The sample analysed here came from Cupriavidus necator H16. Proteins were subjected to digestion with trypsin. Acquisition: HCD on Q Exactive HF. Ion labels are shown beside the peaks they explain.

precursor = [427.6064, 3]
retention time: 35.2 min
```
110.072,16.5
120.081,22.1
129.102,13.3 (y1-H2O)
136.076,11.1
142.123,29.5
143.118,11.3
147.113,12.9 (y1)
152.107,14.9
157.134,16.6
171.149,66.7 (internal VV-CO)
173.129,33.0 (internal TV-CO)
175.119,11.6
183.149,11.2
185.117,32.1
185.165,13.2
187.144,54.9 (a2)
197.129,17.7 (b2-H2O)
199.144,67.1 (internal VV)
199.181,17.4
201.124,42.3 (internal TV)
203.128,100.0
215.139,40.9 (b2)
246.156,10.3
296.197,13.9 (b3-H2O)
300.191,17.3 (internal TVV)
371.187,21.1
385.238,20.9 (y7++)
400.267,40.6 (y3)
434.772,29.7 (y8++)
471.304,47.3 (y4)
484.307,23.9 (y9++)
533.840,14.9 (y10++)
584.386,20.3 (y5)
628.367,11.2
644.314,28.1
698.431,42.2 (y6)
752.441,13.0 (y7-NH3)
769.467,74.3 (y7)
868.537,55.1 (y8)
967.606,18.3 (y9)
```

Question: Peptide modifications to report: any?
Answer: Negative.

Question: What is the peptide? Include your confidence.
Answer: LTVVVANLAPRK (99%)

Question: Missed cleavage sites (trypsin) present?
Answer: 1, on the C-terminal side of R11.

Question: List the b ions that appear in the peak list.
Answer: b2.

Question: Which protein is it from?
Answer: Methionine--tRNA ligase (metG, Q0K7K0), residues 635 to 646.

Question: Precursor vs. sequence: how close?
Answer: The error is -0.2 ppm relative to the theoretical m/z of 427.6065.